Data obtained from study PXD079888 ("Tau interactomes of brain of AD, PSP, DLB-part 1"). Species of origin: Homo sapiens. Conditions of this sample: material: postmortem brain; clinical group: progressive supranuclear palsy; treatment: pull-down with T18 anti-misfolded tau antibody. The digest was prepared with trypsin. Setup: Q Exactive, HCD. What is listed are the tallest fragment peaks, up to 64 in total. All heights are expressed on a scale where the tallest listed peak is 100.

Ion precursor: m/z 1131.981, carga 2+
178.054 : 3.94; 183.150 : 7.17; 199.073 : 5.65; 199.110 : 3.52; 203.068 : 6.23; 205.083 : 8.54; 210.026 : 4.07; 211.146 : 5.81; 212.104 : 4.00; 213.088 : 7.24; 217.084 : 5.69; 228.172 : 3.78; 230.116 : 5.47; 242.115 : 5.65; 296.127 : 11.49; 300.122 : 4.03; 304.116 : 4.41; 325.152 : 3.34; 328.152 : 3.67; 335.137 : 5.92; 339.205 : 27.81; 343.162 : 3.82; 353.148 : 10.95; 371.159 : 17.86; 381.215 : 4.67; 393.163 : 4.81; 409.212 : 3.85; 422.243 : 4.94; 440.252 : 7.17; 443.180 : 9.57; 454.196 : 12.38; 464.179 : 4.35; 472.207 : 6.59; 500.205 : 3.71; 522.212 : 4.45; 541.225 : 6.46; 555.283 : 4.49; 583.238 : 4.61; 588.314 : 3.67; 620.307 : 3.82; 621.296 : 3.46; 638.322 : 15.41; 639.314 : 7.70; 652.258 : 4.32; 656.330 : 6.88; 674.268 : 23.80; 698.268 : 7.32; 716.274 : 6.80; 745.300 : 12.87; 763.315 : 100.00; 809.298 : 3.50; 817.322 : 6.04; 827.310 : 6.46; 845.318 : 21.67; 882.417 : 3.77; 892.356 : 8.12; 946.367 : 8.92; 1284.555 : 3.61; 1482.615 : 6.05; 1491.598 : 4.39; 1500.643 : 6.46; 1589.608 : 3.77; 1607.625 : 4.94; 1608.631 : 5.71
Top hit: ESPLQTPTEDGSEEPGSETSDA
Estimated confidence: probable
Elemental formula: C90H139N23O45 | Theoretical neutral mass: 2261.9295 Da | Cleavages seen: 8 of 21 | Source protein: Microtubule-associated protein tau (MAPT, P10636) | Protein positions: 45-66 | Species: Homo sapiens | Cleavage: one end was not made by the enzyme | Residues the ladder does not order: E1-S2, P3-Q5, P7-E13, P15-S17, T19-S20, D21-A22
Assignments: y2 205.083, y4 393.163, y5 522.212, y8 763.315, y9 892.356, y16 1607.625, b2 217.084, b5 555.283, b6 656.330, b14 1500.643, y8-H2O 745.300, y16-H2O 1589.608, b2-H2O 199.073, b3-H2O 296.127, b4-H2O 409.212, b6-H2O 638.322, b14-H2O 1482.615, int PGS 242.115, int TSD 304.116, int PTE 328.152, int PLQ 339.205, int EPGS 371.159, int PLQT 440.252, int PTED 443.180, int PGSET 472.207, int PTEDG 500.205, y16 isotope 1608.631